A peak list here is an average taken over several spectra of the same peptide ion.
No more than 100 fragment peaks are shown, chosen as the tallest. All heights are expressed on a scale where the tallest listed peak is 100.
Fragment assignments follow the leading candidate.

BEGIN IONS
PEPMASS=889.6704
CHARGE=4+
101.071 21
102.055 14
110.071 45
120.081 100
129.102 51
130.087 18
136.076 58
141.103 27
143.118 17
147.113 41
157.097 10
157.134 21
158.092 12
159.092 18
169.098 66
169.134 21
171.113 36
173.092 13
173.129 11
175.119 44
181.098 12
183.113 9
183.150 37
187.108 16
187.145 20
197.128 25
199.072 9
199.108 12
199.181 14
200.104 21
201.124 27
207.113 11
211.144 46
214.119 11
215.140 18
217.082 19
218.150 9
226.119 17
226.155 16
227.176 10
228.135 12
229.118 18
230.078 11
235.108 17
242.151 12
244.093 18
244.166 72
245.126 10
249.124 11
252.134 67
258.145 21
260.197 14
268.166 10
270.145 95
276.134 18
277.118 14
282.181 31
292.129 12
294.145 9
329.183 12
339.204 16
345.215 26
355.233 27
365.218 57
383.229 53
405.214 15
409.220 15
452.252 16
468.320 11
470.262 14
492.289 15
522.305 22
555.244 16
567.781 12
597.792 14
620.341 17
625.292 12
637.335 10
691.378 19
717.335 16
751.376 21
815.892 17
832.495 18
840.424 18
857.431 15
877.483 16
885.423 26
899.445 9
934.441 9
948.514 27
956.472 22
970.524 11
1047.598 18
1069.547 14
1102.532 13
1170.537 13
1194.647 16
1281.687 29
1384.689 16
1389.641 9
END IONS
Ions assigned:
mz,ion
175.119,y_1 +R
409.220,y_3 +FS
522.305,y_4 +I
637.335,y_5 +D
751.376,y_6 +N
1102.532,y_9 +FGF
244.093,b_2 +EN
249.124,b_4++ +RP
717.335,b_6 +GY
885.423,b_8 +PA
1069.547,b_10 +IA
1384.689,b_13 +ISD
158.092,y_1-NH3
245.126,y_2-NH3
102.055,a_1
857.431,a_8
282.181,PAI internal
110.071,imm. H
120.081,imm. F
136.076,imm. Y
Candidates:
  ENRPGYPAIAISDVSHISC[+57.0215]VGN[+0.9840]DFGFNDIFSR (moderate)
  ENRPGYPAIAISDVSHISC[+57.0215]VGNDFGFN[+0.9840]DIFSR (very weak)
From protein: Phosphoheptose isomerase (gmhA, P63224)
Protein's organism: Escherichia coli

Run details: The sample was prepared from Escherichia coli. The technique used to fragment the peptides was HCD.